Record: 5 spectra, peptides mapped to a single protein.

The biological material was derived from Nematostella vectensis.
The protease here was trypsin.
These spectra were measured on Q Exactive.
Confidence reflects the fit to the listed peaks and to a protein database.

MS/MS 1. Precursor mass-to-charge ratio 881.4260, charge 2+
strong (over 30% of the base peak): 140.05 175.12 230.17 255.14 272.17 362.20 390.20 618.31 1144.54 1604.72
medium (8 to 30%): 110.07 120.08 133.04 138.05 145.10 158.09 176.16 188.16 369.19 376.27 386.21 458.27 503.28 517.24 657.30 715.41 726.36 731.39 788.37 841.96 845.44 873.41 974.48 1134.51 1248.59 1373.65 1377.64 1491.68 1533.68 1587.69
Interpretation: [+229.1629]-C[+57.0215]LDINEC[+57.0215]LENPR, 0.99
Matched peaks: 133.04: imm. C(cam); 158.09: y1-NH3; 175.12: y1; 230.17: whole tag; 255.14: y2-NH3; 272.17: y2; 362.20: a1; 369.19: y3-NH3; 386.21: y3; 390.20: b1; 503.28: b2; 618.31: b3; 731.39: b4; 788.37: y6; 845.44: b5; 974.48: b6; 1134.51: b7; 1144.54: y9

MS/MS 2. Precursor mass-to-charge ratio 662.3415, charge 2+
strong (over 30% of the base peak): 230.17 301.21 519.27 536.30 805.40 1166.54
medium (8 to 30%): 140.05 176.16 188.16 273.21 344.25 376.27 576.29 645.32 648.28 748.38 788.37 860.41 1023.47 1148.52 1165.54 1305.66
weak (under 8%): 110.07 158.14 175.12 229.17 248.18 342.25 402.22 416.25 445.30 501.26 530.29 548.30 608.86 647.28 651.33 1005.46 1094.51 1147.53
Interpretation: [+229.1629]-AW[+31.9898]GPDC[+57.0215]K[+229.1629], 0.90
Matched peaks: 230.17: whole tag; 273.21: a1; 301.21: b1; 376.27: y1; 501.26: b2-H2O; 519.27: b2; 536.30: y2; 548.30: a3; 576.29: b3; 651.33: y3; 748.38: y4; 788.37: b5; 805.40: y5; 1005.46: y6-H2O; 1023.47: y6

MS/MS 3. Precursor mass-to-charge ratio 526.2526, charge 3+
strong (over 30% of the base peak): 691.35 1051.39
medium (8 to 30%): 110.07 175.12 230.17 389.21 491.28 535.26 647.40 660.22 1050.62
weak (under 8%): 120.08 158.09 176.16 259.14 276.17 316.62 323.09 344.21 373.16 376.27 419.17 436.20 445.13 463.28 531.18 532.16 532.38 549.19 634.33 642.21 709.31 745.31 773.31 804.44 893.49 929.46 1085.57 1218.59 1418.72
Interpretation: M[+15.9949]C[+57.0215]HSQLIGVVC[+57.0215]TR, 0.90 or MC[+57.0215]H[+15.9949]SQLIGVVC[+57.0215]TR, 0.10
Matched peaks for the first candidate: 110.07: imm. H; 158.09: y1-NH3; 175.12: y1; 259.14: y2-NH3; 276.17: y2; 419.17: y3-NH3; 436.20: y3; 445.13: b3; 532.16: b4; 535.26: y4; 634.33: y5; 642.21: b5-H2O; 660.22: b5; 691.35: y6; 709.31: b6-CH4SO; 745.31: a6; 773.31: b6; 804.44: y7

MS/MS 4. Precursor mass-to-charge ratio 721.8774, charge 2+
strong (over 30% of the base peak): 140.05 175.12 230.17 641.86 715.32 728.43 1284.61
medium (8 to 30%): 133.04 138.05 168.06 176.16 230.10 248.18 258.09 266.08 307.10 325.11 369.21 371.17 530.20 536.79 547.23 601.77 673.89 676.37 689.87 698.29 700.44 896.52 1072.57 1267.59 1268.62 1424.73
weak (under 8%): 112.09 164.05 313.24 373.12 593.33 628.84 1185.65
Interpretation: C[+57.0215]PLK[+229.1629]PAPC[+57.0215]DR, 0.99
Matched peaks: 112.09: imm. R-NH3; 133.04: a1; 175.12: y1; 230.10: a2; 230.17: whole tag; 258.09: b2; 371.17: b3; 373.12: internal-PC[+57.0215]D; 530.20: y4-NH3; 536.79: y7^2; 547.23: y4; 593.33: y8^2; 641.86: y9^2; 698.29: y6-NH3; 700.44: a4; 715.32: y6; 728.43: b4; 896.52: b6; 1072.57: y7; 1185.65: y8; 1268.62: b9

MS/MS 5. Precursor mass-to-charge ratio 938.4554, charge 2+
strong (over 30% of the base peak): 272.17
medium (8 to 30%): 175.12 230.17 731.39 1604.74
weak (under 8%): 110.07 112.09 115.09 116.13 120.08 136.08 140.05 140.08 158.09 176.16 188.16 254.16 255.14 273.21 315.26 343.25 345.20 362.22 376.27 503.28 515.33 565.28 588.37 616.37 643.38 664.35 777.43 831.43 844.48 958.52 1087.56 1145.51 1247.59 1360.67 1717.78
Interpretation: [+229.1629]-LC[+57.0215]LDINEC[+57.0215]LEN[+0.9840]PR, 0.90
Matched peaks: 112.09: imm. R-NH3; 158.09: y1-NH3; 175.12: y1; 230.17: whole tag; 254.16: y2-H2O; 255.14: y2-NH3; 272.17: y2; 315.26: a1; 343.25: b1; 503.28: b2; 588.37: a3; 616.37: b3; 731.39: b4; 844.48: b5; 958.52: b6; 1087.56: b7; 1145.51: y9; 1247.59: b8; 1360.67: b9; 1604.74: b11

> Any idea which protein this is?
Uncharacterized protein (NEMVEDRAFT_v1g11770, A7SBY8).

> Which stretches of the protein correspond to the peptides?
MCHSQLIGVVCTR (11-23), CPLKPAPCDR (41-50), AWGPDCK (142-148), LCLDINECLENPR (393-405), CLDINECLENPR (394-405).

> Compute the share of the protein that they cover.
Covered: 43 of 467 residues = 9%.